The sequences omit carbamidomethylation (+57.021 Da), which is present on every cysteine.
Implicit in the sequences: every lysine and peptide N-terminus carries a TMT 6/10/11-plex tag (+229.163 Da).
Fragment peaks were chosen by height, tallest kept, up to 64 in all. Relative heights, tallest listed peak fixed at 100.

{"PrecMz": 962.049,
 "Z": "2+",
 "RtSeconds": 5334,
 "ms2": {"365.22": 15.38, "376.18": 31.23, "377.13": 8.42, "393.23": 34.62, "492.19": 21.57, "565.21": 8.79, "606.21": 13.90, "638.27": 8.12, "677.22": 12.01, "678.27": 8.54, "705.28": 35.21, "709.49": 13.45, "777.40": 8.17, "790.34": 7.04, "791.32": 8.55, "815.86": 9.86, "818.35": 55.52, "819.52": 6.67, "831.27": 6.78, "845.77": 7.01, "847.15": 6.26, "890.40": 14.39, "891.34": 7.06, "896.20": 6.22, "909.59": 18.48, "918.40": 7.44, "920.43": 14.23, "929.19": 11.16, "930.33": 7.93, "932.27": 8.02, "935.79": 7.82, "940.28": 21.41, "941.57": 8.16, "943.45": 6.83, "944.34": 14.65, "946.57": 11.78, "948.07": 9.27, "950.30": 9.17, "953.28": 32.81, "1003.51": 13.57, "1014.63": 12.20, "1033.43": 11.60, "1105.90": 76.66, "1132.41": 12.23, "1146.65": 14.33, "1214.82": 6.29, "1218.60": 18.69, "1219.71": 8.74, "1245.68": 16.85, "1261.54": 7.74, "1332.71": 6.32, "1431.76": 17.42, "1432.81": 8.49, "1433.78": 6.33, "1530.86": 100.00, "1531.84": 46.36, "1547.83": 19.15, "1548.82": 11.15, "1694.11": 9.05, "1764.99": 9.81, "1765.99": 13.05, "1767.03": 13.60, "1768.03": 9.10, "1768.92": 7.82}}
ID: YPTAEEILVLGGYLR - probable, 90%; alternatively FDNVLPVSLAFDK - unlikely, 5%
More than one sequence is compatible with the scan.
PTMs: only the fixed ones | Chemical formula: C87[13C]4H144N19[15N]O25 | Theoretical neutral mass: 1922.0716 Da | Intensity explained: 35% | Protein's organism: Homo sapiens | Stretches of unproven order: P2-T3, A4-E5, G11-R15
Interpreted peaks (first sequence): 365.22 a1, 393.23 b1, 565.21 y5, 777.40 y7, 791.32 b5, 890.40 y8, 891.34 y8 M+1, 920.43 b6, 953.28 precursor-18^2, 1003.51 y9, 1033.43 b7, 1146.65 b8, 1245.68 b9, 1332.71 y12, 1530.86 y14, 1531.84 y14 M+1

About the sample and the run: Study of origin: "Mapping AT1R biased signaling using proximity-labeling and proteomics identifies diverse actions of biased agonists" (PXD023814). Organism: Homo sapiens. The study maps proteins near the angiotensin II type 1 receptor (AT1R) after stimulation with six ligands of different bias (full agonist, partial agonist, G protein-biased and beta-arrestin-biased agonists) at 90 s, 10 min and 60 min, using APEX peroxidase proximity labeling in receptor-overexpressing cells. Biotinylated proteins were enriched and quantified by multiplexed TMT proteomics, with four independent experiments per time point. Conditions of this sample: material: cells (streptavidin-enriched proximity-labeled proteins); genotype: doxycycline-inducible AT1R-APEX overexpression; extract: biotin-streptavidin enrichment; method: TMT multiplexed labeling, Orbitrap. The proteins were cleaved with trypsin. Fragmented using CID. Fragment masses are of low resolution, good to about 0.5 m/z.